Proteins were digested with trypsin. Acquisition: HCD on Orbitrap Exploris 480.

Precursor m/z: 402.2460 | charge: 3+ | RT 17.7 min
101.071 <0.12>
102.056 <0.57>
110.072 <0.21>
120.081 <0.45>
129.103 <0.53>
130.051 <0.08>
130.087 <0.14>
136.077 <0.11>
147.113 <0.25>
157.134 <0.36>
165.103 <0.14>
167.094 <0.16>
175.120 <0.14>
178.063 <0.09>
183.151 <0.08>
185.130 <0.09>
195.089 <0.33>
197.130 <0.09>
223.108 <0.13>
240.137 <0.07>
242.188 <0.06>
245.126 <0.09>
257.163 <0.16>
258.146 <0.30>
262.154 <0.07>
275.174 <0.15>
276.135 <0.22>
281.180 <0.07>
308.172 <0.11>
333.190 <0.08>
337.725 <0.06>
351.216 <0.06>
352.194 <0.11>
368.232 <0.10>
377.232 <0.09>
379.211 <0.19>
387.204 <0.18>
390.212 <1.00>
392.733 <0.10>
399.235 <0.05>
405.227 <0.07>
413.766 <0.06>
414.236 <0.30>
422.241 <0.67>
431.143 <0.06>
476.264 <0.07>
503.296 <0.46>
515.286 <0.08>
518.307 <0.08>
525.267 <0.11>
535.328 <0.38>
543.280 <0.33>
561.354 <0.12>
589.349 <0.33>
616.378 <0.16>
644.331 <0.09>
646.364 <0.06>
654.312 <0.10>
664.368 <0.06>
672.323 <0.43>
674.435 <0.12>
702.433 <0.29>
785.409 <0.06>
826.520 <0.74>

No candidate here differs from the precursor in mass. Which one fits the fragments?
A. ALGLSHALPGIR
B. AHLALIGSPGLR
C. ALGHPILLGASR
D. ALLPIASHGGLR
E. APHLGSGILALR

Answer: C (ALGHPILLGASR). Matched b and y ions stand at 2 for A, 1 for B, 13 for C, 2 for D and 2 for E.

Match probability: 99%
Peak annotations: imm(H) (110.072), a2 (157.134), y1 (175.120), b2 (185.130), y2-NH3 (245.126), y2 (262.154), int(LGH) (308.172), y3 (333.190), a4 (351.216), b4 (379.211), y4 (390.212), int(LGHP) (405.227), y8++ (413.766), b5 (476.264), y5 (503.296), a6 (561.354), b6 (589.349), y6 (616.378), a7 (674.435), b7 (702.433), y8 (826.520)
Looks chimeric with: KLGDEELFQK/3 at m/z 402.89, with y1 (147.113), b2 (242.188), y2 (275.174), b4 (414.236), y3 (422.241), y4 (535.328), b5 (543.280), y5 (664.368), b6 (672.323), b7 (785.409)